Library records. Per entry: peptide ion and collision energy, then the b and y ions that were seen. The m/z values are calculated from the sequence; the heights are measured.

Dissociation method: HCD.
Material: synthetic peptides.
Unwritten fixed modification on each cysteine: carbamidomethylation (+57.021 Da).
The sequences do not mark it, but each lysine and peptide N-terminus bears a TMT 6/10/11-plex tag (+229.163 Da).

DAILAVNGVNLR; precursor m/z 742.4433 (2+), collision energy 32
175.1190 ... 25 y_1
288.2030 ... 4 y_2
345.1971 ... 37 b_1
402.2459 ... 3 y_3
416.2343 ... 39 b_2
501.3144 ... 15 y_4
529.3184 ... 56 b_3
558.3358 ... 100 y_5
642.4024 ... 49 b_4
672.3787 ... 9 y_6
713.4395 ... 64 b_5
771.4471 ... 11 y_7
812.5079 ... 36 b_6
842.4843 ... 21 y_8
926.5508 ... 8 b_7
955.5684 ... 26 y_9
983.5723 ... 8 b_8
1068.6523 ... 11 y_10
1082.6407 ... 7 b_9
1139.6896 ... 21 y_11
1196.6836 ... 5 b_10

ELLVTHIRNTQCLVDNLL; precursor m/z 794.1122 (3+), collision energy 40
132.1019 ... 8 y_1
245.1860 ... 15 y_2
359.2128 ... 49 b_1
461.7816 ... 20 b_6++
472.2969 ... 52 b_2
585.3809 ... 75 b_3
596.3742 ... 15 b_8++
653.3956 ... 11 b_9++
684.4493 ... 53 b_4
686.4083 ... 6 y_6
703.9195 ... 35 b_10++
767.9488 ... 99 b_11++
785.4970 ... 43 b_5
847.9641 ... 100 b_12++
848.9436 ... 10 y_14++
904.5062 ... 53 b_13++
922.5559 ... 14 b_6
954.0403 ... 13 b_14++
1011.5538 ... 59 b_15++
1035.6400 ... 11 b_7
1068.5753 ... 24 b_16++

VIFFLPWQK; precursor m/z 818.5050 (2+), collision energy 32
329.2386 ... 49 b_1
376.2757 ... 19 y_1
394.2368 ... 2 y_4++
442.3227 ... 37 b_2
504.3343 ... 14 y_2
589.3911 ... 28 b_3
690.4136 ... 6 y_3
736.4595 ... 43 b_4
787.4664 ... 100 y_4
849.5436 ... 50 b_5
900.5505 ... 17 y_5
1047.6189 ... 11 y_6
1132.6757 ... 2 b_7
1194.6873 ... 15 y_7
1260.7343 ... 2 b_8
1307.7714 ... 13 y_8

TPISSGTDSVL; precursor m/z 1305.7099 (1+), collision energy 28
331.2179 ... 58 b_1
541.3547 ... 53 b_3
628.3867 ... 34 b_4
678.3304 ... 3 y_7
715.4188 ... 28 b_5
765.3625 ... 5 y_8
772.4402 ... 14 b_6
873.4879 ... 21 b_7
975.4993 ... 70 y_10
988.5148 ... 100 b_8
1075.5469 ... 37 b_9
1174.6154 ... 80 b_10

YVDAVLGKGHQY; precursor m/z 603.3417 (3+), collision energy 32
182.0812 ... 3 y_1
310.1397 ... 10 y_2
393.2336 ... 7 b_1
431.2426 ... 4 y_5++
447.1987 ... 8 y_3
459.7534 ... 14 y_6++
492.3019 ... 8 b_2
504.2201 ... 9 y_4
516.2954 ... 21 y_7++
565.8296 ... 3 y_8++
601.3481 ... 16 y_9++
607.3289 ... 66 b_3
652.9026 ... 61 b_8++
658.8616 ... 2 y_10++
678.3660 ... 92 b_4
681.4133 ... 100 b_9++
708.3959 ... 3 y_11++
749.9427 ... 90 b_10++
777.4344 ... 86 b_5
861.4780 ... 11 y_5
890.5185 ... 17 b_6
918.4995 ... 40 y_6
947.5400 ... 5 b_7
1031.5835 ... 18 y_7
1130.6520 ... 1 y_8

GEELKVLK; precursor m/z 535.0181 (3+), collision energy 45
287.1917 ... 24 b_1
376.2757 ... 85 y_1
416.2343 ... 45 b_2
473.3467 ... 9 y_4++
489.3598 ... 72 y_2
508.3130 ... 53 b_5++
529.8887 ... 13 y_5++
545.2769 ... 100 b_3
557.8472 ... 22 b_6++
588.4282 ... 53 y_3
594.4100 ... 7 y_6++
614.3893 ... 9 b_7++
658.3609 ... 54 b_4
658.9313 ... 5 y_7++
945.6861 ... 4 y_4
1015.6188 ... 5 b_5

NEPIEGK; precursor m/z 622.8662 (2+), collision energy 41
344.2131 ... 47 b_1
376.2757 ... 22 y_1
433.2972 ... 50 y_2
473.2557 ... 89 b_2
562.3398 ... 34 y_3
570.3085 ... 9 b_3
675.4238 ... 8 y_4
683.3926 ... 20 b_4
772.4766 ... 100 y_5
812.4351 ... 23 b_5
901.5192 ... 6 y_6

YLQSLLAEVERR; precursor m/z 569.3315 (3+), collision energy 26
166.1137 ... 100 y_2++
175.1190 ... 17 y_1
280.1692 ... 12 y_4++
331.2201 ... 7 y_2
344.6905 ... 1 y_5++
380.2090 ... 3 y_6++
393.2336 ... 2 b_1
460.2627 ... 4 y_3
559.3311 ... 6 y_4
634.3762 ... 3 b_3
657.3804 ... 4 y_11++
688.3737 ... 6 y_5
721.4082 ... 14 b_4
759.4108 ... 8 y_6
766.4377 ... 34 b_11++
834.4922 ... 14 b_5
872.4948 ... 2 y_7
947.5764 ... 4 b_6
1018.6135 ... 3 b_7
1147.6560 ... 5 b_8
1375.7671 ... 30 b_10

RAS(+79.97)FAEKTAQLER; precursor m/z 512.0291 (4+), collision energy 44
175.1190 ... 100 y_1
193.6393 ... 53 b_1++
229.1579 ... 6 b_2++
304.1616 ... 11 y_2
312.6570 ... 4 b_3++
386.2713 ... 8 b_1
417.2456 ... 16 y_3
443.5758 ... 2 b_7+++
457.3084 ... 8 b_2
537.8271 ... 14 y_7++
545.3042 ... 17 y_4
602.3484 ... 16 y_8++
616.3413 ... 28 y_5
637.8669 ... 11 y_9++
711.4011 ... 9 y_10++
717.3890 ... 21 y_6

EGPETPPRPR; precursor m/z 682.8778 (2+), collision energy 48
175.1190 ... 41 y_1
272.1717 ... 69 y_2
359.2128 ... 100 b_1
416.2343 ... 55 b_2
513.2870 ... 10 b_3
547.2956 ... 7 b_8++
622.3784 ... 27 y_5
642.3297 ... 90 b_4
723.4260 ... 7 y_6
743.3773 ... 45 b_5
1006.5428 ... 8 y_9
1093.5840 ... 5 b_8

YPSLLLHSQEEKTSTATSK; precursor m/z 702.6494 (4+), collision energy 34
376.2757 ... 33 y_1
393.2336 ... 17 b_1
463.3078 ... 16 y_2
527.3184 ... 25 b_7++
564.3555 ... 17 y_3
570.8344 ... 23 b_8++
577.3184 ... 6 b_3
628.6926 ... 6 b_12+++
631.3423 ... 42 y_13+++
634.8636 ... 9 b_9++
635.3926 ... 17 y_4
641.3926 ... 10 y_8++
669.0370 ... 8 y_14+++
690.4024 ... 39 b_4
691.3858 ... 17 b_14+++
699.3849 ... 12 b_10++
705.9139 ... 22 y_9++
725.0684 ... 5 b_15+++
736.4402 ... 9 y_5
770.4351 ... 30 y_10++
803.4865 ... 44 b_5
805.7880 ... 12 y_18+++
823.4723 ... 7 y_6
834.4644 ... 37 y_11++
877.9805 ... 100 y_12++
916.5705 ... 46 b_6
946.5099 ... 31 y_13++
1003.0519 ... 10 y_14++

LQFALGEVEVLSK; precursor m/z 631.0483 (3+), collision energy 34
288.6996 ... 1 y_3++
343.2543 ... 2 b_1
376.2757 ... 51 y_1
463.3078 ... 100 y_2
471.3128 ... 5 b_2
545.3213 ... 2 y_8++
576.3918 ... 69 y_3
618.3813 ... 8 b_3
675.4603 ... 31 y_4
689.4184 ... 35 b_4
802.5024 ... 34 b_5
804.5028 ... 19 y_5
859.5239 ... 19 b_6
903.5712 ... 2 y_6
988.5665 ... 62 b_7
1087.6349 ... 8 b_8
1089.6353 ... 2 y_8
1216.6775 ... 21 b_9
1315.7460 ... 3 b_10

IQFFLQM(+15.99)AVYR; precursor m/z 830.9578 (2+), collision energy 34
175.1190 ... 51 y_1
338.1823 ... 15 y_2
343.2543 ... 100 b_1
437.2507 ... 9 y_3
471.3128 ... 57 b_2
508.2878 ... 15 y_4
618.3813 ... 30 b_3
765.4497 ... 40 b_4
783.3818 ... 5 y_6
878.5338 ... 26 b_5
896.4658 ... 4 y_7
1006.5923 ... 19 b_6
1043.5343 ... 4 y_8
1190.6027 ... 4 y_9
1224.6648 ... 4 b_8
1318.6613 ... 9 y_10
1323.7333 ... 3 b_9

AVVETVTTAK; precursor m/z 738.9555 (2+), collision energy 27
301.2073 ... 69 b_1
376.2757 ... 57 y_1
400.2757 ... 100 b_2
447.3128 ... 36 y_2
499.3441 ... 71 b_3
548.3605 ... 35 y_3
628.3867 ... 58 b_4
649.4082 ... 79 y_4
729.4344 ... 56 b_5
748.4766 ... 37 y_5
828.5028 ... 40 b_6
849.5243 ... 48 y_6
929.5505 ... 17 b_7
978.5669 ... 42 y_7
1030.5981 ... 10 b_8
1077.6353 ... 47 y_8
1101.6353 ... 7 b_9
1176.7037 ... 23 y_9